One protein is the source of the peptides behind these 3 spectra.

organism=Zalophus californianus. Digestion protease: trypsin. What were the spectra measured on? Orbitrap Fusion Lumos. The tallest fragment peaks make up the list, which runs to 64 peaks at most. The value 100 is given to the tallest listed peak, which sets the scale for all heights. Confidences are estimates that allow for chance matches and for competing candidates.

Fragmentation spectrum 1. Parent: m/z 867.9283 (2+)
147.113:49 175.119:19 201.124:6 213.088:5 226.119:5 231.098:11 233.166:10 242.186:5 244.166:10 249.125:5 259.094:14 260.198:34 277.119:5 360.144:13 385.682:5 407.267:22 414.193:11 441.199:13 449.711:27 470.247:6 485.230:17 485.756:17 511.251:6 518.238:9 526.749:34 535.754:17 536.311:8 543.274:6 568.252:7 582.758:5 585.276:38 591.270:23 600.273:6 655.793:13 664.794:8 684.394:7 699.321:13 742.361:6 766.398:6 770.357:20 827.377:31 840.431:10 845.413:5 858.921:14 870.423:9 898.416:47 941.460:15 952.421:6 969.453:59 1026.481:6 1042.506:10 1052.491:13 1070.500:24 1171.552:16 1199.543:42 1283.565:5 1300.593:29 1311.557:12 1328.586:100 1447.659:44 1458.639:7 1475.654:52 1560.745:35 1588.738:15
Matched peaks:
147.11: y1+
260.20: y2+
407.27: y3+
536.31: y4+
766.40: y6+
470.25: b4+
585.28: b5+
699.32: b6+
770.36: b7+
827.38: b8+
414.19: b8++
898.42: b9+
449.71: b9++
969.45: b10+
485.23: b10++
1070.50: b11+
535.75: b11++
1199.54: b12+
600.27: b12++
1328.59: b13+
664.79: b13++
1475.65: b14+
1588.74: b15+
242.19: y2-H2O+
1560.75: y15-H2O+
568.25: b5-NH3+
441.20: b9-NH3++
952.42: b10-NH3+
1052.49: b11-H2O+
526.75: b11-H2O++
591.27: b12-H2O++
1311.56: b13-NH3+
655.79: b13-H2O++
1458.64: b14-NH3+
742.36: a7+
870.42: a9+
941.46: a10+
1042.51: a11+
1171.55: a12+
1300.59: a13+
1447.66: a14+
858.92: p-H2O++
213.09: TE-H2O internal
231.10: TE internal
249.13: EF-CO internal
259.09: EE internal
277.12: EF internal
360.14: TEE internal
Best hit: RGQQDNAGAATEEFIK
ID confidence: firm

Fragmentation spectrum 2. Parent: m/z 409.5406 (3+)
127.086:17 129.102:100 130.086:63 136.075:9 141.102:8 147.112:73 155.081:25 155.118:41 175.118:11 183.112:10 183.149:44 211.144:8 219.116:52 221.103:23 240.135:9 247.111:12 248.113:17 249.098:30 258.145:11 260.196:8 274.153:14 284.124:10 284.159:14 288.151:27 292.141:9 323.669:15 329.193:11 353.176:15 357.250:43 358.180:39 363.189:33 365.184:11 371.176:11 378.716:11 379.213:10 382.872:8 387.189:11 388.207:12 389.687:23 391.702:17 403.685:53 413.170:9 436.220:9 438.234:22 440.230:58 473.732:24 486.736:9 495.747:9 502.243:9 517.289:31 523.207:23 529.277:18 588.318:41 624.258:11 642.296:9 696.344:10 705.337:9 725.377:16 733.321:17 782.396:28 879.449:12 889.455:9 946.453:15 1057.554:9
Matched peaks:
147.11: y1+
260.20: y2+
357.25: y3+
588.32: y5+
725.38: y6+
363.19: y6++
782.40: y7+
391.70: y7++
879.45: y8+
440.23: y8++
247.11: b2+
129.10: y1-H2O+
130.09: y1-NH3+
183.11: b2-CH4SO+
284.16: b3-CH4SO+
438.23: b5-CH4SO+
219.12: a2+
388.21: p-CH4SO+++
292.14: PGH internal
371.18: C(+57.02)PI internal
523.21: PGHAC(+57.02) internal
Best hit: M(+15.99)VTPGHAC(+57.02)PIK
ID confidence: firm

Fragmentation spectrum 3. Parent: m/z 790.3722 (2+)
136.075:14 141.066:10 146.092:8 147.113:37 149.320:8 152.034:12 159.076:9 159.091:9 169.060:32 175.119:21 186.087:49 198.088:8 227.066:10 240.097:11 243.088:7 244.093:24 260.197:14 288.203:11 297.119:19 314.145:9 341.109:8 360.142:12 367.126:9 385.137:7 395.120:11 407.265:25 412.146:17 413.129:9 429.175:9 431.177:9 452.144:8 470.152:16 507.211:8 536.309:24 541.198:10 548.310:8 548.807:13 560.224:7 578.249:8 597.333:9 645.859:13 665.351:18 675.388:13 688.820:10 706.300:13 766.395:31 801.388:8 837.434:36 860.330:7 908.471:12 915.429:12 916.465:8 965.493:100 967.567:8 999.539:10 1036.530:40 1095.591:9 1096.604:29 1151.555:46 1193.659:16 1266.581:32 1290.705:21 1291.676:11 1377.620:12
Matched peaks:
147.11: y1+
260.20: y2+
407.27: y3+
536.31: y4+
665.35: y5+
766.40: y6+
837.43: y7+
908.47: y8+
965.49: y9+
1036.53: y10+
1151.56: y11+
1266.58: y12+
186.09: b2+
314.15: b3+
429.18: b4+
1377.62: y13-NH3+
688.82: y13-H2O++
169.06: b2-NH3+
297.12: b3-NH3+
412.15: b4-NH3+
244.09: QD internal
360.14: TEE internal
431.18: ATEE internal
507.21: TEEF internal
Best hit: GQQDN(+0.98)AGAATEEFIK
ID confidence: good

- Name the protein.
  Fructose-bisphosphate aldolase (ALDOC, A0A6J2FPD2).

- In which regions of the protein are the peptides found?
  MVTPGHACPIK (233-243), RGQQDNAGAATEEFIK (315-330), GQQDNAGAATEEFIK (316-330).

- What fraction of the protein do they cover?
  Coverage 7% (27/364 residues).